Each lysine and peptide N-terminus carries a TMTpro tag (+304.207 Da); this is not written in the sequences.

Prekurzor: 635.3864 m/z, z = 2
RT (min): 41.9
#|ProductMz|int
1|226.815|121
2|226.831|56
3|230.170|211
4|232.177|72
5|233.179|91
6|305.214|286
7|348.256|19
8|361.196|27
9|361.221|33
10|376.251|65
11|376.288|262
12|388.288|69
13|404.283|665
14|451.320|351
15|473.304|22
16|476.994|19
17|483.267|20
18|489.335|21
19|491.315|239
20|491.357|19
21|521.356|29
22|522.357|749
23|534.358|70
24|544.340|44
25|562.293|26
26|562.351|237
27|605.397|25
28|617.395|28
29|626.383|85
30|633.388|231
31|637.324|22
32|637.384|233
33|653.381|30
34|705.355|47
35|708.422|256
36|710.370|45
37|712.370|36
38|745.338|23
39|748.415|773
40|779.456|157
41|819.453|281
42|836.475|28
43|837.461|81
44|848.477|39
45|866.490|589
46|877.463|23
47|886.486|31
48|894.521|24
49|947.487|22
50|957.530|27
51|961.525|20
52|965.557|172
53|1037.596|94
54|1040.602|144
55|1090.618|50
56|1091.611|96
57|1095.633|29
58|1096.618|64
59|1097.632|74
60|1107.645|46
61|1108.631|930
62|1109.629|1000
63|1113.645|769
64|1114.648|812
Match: VSAADAK
Chance of being right: 99%
Formula: C43[13C]14H98N10[15N]4O17
Mass error: -0.2 ppm
Share of listed intensity explained: 50%
Protein match: Twitching motility protein (pilT, Q6MGS0)
Residues: 331-337
Organism: Bdellovibrio bacteriovorus
Order taken from the database: none
Assigned peaks: y1 (451.320), y2 (522.357), y3 (637.384), y4 (708.422), y5 (779.456), y6 (866.490), b1 (404.283), b2 (491.315), b3 (562.351), b4 (633.388), b5 (748.415), b6 (819.453), y6-H2O (848.477), b2-H2O (473.304), b3-H2O (544.340), a1 (376.288), a3 (534.358), a4 (605.397), precursor-H2O^2 (626.383), intact tag (305.214)

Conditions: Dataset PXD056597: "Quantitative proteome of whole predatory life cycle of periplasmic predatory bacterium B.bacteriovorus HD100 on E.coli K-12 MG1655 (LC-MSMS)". Sample origin: Bdellovibrio bacteriovorus HD100. The sample: strain: HD100 and K-12 MG1655; material: cell pellet; genotype: wild type; medium: Ca/HEPES buffer. Digestion of the proteins employed trypsin. The instrument in this experiment was Orbitrap Fusion Lumos.